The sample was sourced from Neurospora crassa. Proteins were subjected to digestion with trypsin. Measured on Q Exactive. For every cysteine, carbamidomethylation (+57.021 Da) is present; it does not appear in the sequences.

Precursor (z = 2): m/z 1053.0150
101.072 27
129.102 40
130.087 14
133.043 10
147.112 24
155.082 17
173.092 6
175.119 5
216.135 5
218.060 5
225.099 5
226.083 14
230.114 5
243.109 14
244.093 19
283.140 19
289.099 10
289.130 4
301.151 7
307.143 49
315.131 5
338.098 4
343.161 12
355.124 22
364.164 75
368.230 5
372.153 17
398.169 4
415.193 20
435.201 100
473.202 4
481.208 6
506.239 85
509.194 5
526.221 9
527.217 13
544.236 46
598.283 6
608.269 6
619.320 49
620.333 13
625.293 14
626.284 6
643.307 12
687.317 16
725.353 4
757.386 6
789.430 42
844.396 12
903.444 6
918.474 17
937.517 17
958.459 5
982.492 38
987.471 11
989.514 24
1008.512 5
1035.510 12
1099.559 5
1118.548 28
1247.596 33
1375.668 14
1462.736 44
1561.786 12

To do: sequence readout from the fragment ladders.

Neutral precursor mass: 2104.015 Da, from m/z 1053.0150 at charge 2+.

The y series is read from the C-terminus and starts from water plus a proton (19.018):
y1 147.112: +128.094 = K
y2 307.143: +160.031 = C(+57.02)
y3 364.164: +57.021 = G
y4 435.201: +71.037 = A
y5 506.239: +71.038 = A
y6 619.320: +113.081 = L/I
y8 789.430: +170.110 = perhaps A + V, or G + L/I (order unknown)
y9 918.474: +129.044 = E
y10 989.514: +71.040 = A
y11 1118.548: +129.034 = E
y12 1247.596: +129.048 = E
y14 1462.736: +215.140 = perhaps K + S (order unknown)
y15 1561.786: +99.050 = V
Delta (MH+ - last y): 543.24 = residues not identified by this step

b ladder, read from the N-terminal end, beginning with a proton (1.007):
b2 173.092: +172.085 = perhaps A + T (order unknown)
b3 301.151: +128.059 = Q
b4 415.193: +114.042 = N
b5 544.236: +129.043 = E
b6 643.307: +99.071 = V
b(n) 987.471: +344.164 = residues not identified by this step

Combined: <gap 172.085>QNEV<gap 215.140>EEAE<gap 170.110>LAAGCK. These steps give only the mass of each gap. I and L are not distinguished.

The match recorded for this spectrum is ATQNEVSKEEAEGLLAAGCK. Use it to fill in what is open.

172.085: AT, 172.085 by calculation
215.140: SK, 215.127 by calculation
170.110: GL, 170.106 by calculation
Its calculated mass is 2104.011 Da, and the precursor gives 2104.015.

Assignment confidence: 99%
Identified fragments:
- y4, 435.20
- y5, 506.24
- y3, 364.16
- y6, 619.32
- y2, 307.14
- b5, 544.24
- y14, 1462.74
- y8, 789.43
- y1-H2O, 129.10
- y12, 1247.60
- y11, 1118.55
- immonium Q, 101.07
- y10, 989.51
- y1, 147.11
- b4, 415.19
- b3-H2O, 283.14
- int(NE), 244.09
- b2-H2O, 155.08
- int(QNE), 372.15
- y9, 918.47
- b13^2+, 687.32
- y13, 1375.67
- y1-NH3, 130.09
- b6-H2O, 625.29
- int(QN), 243.11
- int(NE-H2O), 226.08
- b5-NH3, 527.22
- b6, 643.31
- int(NEV), 343.16
- y15, 1561.79
- b9, 987.47
- immonium C(cam), 133.04
- int(AGC), 289.10
- b5-H2O, 526.22
- b3, 301.15
- b2, 173.09
- b6-NH3, 626.28
- int(GC), 218.06
- int(SK), 216.14
- y18-NH3^2+, 958.46
- int(TQ), 230.11
- b4-NH3, 398.17
- int(TQNE), 473.20